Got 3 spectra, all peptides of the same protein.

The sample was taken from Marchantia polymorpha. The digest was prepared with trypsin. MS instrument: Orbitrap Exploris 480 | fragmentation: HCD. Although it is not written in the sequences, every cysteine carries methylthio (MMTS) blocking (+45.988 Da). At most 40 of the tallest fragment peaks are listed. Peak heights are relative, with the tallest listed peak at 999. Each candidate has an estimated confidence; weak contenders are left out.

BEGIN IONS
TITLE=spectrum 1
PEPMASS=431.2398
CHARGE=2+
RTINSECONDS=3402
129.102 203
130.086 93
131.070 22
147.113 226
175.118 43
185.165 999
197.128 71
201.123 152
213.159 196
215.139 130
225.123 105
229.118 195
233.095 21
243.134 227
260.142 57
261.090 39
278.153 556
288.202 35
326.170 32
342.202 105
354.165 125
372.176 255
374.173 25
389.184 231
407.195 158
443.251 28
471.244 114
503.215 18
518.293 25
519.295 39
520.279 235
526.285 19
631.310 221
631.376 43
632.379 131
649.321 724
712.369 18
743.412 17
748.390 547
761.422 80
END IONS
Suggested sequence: IVELEMK
Conf.: almost certain, 99%
Alternative assignments: none
Labelled peaks: 129.10 -> y1-H2O, 130.09 -> y1-NH3, 147.11 -> y1, 185.17 -> a2, 201.12 -> int. VE-CO, 213.16 -> b2, 215.14 -> int. EL-CO, 225.12 -> int. EL-H2O, 229.12 -> int. VE, 233.10 -> int. EM-CO, 243.13 -> int. EL, 260.14 -> y2-H2O, 261.09 -> int. EM, 278.15 -> y2, 342.20 -> b3, 354.17 -> int. ELE-H2O, 372.18 -> int. ELE, 374.17 -> int. LEM, 389.18 -> y3-H2O, 407.20 -> y3, 471.24 -> int. VELE, 503.22 -> int. ELEM, 520.28 -> y4, 631.31 -> y5-H2O, 649.32 -> y5, 748.39 -> y6

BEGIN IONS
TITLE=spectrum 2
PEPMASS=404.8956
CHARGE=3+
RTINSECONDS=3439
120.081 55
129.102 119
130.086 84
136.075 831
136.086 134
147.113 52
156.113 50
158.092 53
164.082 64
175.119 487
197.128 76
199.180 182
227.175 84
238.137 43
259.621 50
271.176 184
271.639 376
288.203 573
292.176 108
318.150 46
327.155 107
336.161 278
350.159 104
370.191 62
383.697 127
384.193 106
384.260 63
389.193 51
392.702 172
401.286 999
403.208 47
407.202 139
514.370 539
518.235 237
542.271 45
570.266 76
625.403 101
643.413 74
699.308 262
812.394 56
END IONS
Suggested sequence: (+26)-HKDYEIIIR
Conf.: highly likely, 85%
Alternative assignments: other, less likely, 15%
Labelled peaks: 136.08 -> immonium Y, 136.09 -> a1, 158.09 -> y1-NH3, 164.08 -> b1, 175.12 -> y1, 199.18 -> int. II-CO, 227.18 -> int. II, 271.18 -> y2-NH3, 288.20 -> y2, 292.18 -> b2, 350.16 -> b5++, 384.26 -> y3-NH3, 389.19 -> b3-H2O, 401.29 -> y3, 407.20 -> b3, 514.37 -> y4, 542.27 -> a4, 570.27 -> b4, 625.40 -> y5-H2O, 643.41 -> y5, 699.31 -> b5, 812.39 -> b6

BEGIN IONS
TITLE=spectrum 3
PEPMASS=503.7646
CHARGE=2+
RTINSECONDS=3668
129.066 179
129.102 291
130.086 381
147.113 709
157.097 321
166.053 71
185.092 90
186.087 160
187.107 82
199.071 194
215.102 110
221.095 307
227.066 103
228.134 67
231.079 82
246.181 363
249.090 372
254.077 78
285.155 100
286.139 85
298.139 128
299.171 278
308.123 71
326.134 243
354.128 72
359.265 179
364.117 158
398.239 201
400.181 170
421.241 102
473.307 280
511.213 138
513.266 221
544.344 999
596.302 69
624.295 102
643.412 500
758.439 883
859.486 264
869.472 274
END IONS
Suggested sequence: M(ox)TDVANLVK
Conf.: almost certain, 99%
Alternative assignments: none
Labelled peaks: 129.10 -> y1-H2O, 130.09 -> y1-NH3, 147.11 -> y1, 185.09 -> b2-CH4SO, 186.09 -> int. AN, 187.11 -> int. DV-CO, 215.10 -> int. DV, 221.10 -> a2, 228.13 -> int. NL, 231.08 -> b2-H2O, 246.18 -> y2, 249.09 -> b2, 285.16 -> int. VAN, 286.14 -> int. DVA, 299.17 -> int. ANL, 359.27 -> y3, 364.12 -> b3, 398.24 -> int. VANL, 400.18 -> int. DVAN, 421.24 -> y8-H2O++, 473.31 -> y4, 544.34 -> y5, 643.41 -> y6, 758.44 -> y7, 859.49 -> y8

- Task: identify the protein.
  Biotin carboxyl carrier protein of acetyl-CoA carboxylase (AXG93_3932s1090, A0A176VKB0).

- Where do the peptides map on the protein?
  MTDVANLVK (103-111), IVELEMK (118-124), HKDYEIIIR (125-133).

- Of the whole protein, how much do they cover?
  25 out of 275 residues (9%).